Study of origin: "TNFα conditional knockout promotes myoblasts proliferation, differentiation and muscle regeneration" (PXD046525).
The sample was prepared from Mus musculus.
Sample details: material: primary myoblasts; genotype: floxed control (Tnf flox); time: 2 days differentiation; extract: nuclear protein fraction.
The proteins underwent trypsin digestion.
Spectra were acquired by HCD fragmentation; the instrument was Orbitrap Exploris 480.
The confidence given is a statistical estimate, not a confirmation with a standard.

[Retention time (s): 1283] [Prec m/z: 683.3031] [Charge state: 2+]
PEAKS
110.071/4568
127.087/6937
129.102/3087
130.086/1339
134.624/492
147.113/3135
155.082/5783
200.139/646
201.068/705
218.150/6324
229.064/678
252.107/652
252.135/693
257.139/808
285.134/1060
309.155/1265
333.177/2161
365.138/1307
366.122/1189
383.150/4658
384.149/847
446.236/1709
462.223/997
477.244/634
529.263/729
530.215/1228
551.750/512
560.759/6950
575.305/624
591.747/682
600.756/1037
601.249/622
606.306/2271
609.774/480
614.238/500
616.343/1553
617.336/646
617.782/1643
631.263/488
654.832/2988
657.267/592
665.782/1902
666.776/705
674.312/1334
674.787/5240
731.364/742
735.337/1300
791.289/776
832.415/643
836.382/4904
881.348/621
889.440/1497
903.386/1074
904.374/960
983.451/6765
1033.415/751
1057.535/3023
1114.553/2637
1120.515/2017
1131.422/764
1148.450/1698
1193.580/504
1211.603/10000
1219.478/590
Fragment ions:
y1+	147.113
y2+	218.150
y3+	333.177
y4+	462.223
y5+	575.305
y6+	735.337
y7+	836.382
y8+	983.451
y9+	1120.515
y9++	560.759
y10++	617.782
b3+	383.150
b4+	530.215
b5+	631.263
b6+	791.289
b7+	904.374
b8+	1033.415
b9+	1148.450
b10+	1219.478
y1-H2O+	129.102
y1-NH3+	130.086
y2-H2O+	200.139
y9-H2O++	551.750
b2-NH3+	229.064
b3-H2O+	365.138
b3-NH3+	366.122
b5-NH3+	614.238
b9-NH3+	1131.422
b10-H2O++	601.249
prec-NH3++	674.787
int(NH)	252.107
int(HF-CO)	257.139
int(HF)	285.134
immonium H	110.071
Interpretation: MNHFTC(cam)LEDAK
Posterior probability: 99%
Modified residues: carbamidomethylation on C6
Calculated monoisotopic mass: 1364.5853 Da
Protein: Protein mono-ADP-ribosyltransferase PARP3 (Parp3, Q3ULW8)
Location: 109-119
Protein's organism: Mus musculus